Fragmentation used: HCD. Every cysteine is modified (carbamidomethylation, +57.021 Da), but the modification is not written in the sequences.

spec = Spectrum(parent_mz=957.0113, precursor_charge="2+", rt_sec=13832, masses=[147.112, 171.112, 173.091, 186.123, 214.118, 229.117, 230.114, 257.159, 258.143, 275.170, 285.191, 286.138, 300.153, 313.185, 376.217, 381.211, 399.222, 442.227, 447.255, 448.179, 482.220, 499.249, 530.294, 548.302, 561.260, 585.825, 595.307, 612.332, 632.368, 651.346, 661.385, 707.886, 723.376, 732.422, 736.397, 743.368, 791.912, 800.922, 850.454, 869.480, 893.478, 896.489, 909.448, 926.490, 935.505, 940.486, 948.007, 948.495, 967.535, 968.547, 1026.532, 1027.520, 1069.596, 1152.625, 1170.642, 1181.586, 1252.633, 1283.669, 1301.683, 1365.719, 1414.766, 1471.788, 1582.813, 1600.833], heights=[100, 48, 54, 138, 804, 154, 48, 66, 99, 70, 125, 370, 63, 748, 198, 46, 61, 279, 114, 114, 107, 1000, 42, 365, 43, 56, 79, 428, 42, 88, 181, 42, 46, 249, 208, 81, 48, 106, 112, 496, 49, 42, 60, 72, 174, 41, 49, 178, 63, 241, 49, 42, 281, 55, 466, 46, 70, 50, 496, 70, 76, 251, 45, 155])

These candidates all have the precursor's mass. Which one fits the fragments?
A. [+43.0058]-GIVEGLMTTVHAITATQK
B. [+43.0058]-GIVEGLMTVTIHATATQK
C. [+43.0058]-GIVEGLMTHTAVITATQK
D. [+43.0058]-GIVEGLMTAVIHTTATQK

A
Series b and y, matched ions: 30 for A, 25 for B, 26 for C and 24 for D.

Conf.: almost certain, 99%
Peaks accounted for:
- 147.112: y1+
- 275.170: y2+
- 376.217: y3+
- 447.255: y4+
- 548.302: y5+
- 661.385: y6+
- 732.422: y7+
- 869.480: y8+
- 968.547: y9+
- 1069.596: y10+
- 1170.642: y11+
- 585.825: y11++
- 1301.683: y12+
- 651.346: y12++
- 1414.766: y13+
- 707.886: y13++
- 1471.788: y14+
- 736.397: y14++
- 1600.833: y15+
- 800.922: y15++
- 850.454: y16++
- 214.118: b2+
- 313.185: b3+
- 442.227: b4+
- 499.249: b5+
- 612.332: b6+
- 743.368: b7+
- 1181.586: b11+
- 1252.633: b12+
- 1365.719: b13+
- 257.159: y2-H2O+
- 258.143: y2-NH3+
- 530.294: y5-H2O+
- 1152.625: y11-H2O+
- 1283.669: y12-H2O+
- 1582.813: y15-H2O+
- 791.912: y15-H2O++
- 1026.532: b10-H2O+
- 186.123: a2+
- 285.191: a3+
- 948.007: parent-H2O++
- 948.495: parent-NH3++
- 171.112: internal GL
- 173.091: internal TA
- 229.117: internal VE
- 230.114: internal TQ
- 286.138: internal VEG
- 300.153: internal EGL
- 399.222: internal IVEG